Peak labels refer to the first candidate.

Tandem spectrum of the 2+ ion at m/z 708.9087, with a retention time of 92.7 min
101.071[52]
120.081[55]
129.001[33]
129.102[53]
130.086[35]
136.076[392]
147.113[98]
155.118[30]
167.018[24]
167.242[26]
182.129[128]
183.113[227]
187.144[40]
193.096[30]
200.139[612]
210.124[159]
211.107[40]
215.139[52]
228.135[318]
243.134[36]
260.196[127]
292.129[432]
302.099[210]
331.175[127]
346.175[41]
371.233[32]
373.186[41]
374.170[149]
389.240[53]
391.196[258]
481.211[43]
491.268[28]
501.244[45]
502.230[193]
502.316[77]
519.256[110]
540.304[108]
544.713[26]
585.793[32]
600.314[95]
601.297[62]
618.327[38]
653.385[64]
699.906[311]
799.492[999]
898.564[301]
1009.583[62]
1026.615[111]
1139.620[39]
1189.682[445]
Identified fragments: y1 +K = 147.11; y2 +I = 260.20; y3 +E = 389.24; y4 +I = 502.32; y7 +PSL = 799.49; y8 +V = 898.56; y9 +Q = 1026.62; y10 +Y = 1189.68; b2 +QV = 228.14; b3 +Y = 391.20; b4 +Q = 519.26; b5 +V = 618.33; y1-H2O = 129.10; y1-NH3 = 130.09; y3-H2O = 371.23; y9-NH3 = 1009.58; b2-H2O = 210.12; b2-NH3 = 211.11; b3-H2O = 373.19; b3-NH3 = 374.17; b4-H2O = 501.24; b4-NH3 = 502.23; b5-H2O = 600.31; b5-NH3 = 601.30; b10-H2O = 1139.62; a1 = 101.07; a2 = 200.14; precursor-H2O^2+ = 699.91; int(IE-CO) = 215.14; int(IE) = 243.13; int(YQ) = 292.13; int(PSLIE) = 540.30; int(PSLIEI) = 653.39; imm(Y) = 136.08
Best hit: QVYQVPSLIEIK, confident
Molecular formula: C66H109N15O19; Monoisotopic mass: 1415.8024 Da; Precursor error: +0.3 ppm; Explained intensity: 85%; Backbone bonds with an ion: 8 of 11; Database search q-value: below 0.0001; Protein match: Nicotinate phosphoribosyltransferase (BSQ49_02685, A0A3Q8C8T5); Protein positions: 426-437; Protein's organism: Liquorilactobacillus hordei; Observed mass: 1415.803 Da; Residues the ladder does not order: Q1-V2, P6-L8

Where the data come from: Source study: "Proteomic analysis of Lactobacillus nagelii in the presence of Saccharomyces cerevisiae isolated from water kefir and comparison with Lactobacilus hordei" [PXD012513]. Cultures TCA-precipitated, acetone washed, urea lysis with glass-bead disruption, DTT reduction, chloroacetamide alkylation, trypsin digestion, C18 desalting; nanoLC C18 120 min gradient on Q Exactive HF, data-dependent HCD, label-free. Experimental condition: organism: Liquorilactobacillus hordei; strain: TMW 1.1822; material: whole culture cells; treatment: none (single culture); time: 10 hour; medium: water kefir medium. The proteins underwent trypsin digestion. Acquisition: HCD on Q Exactive HF.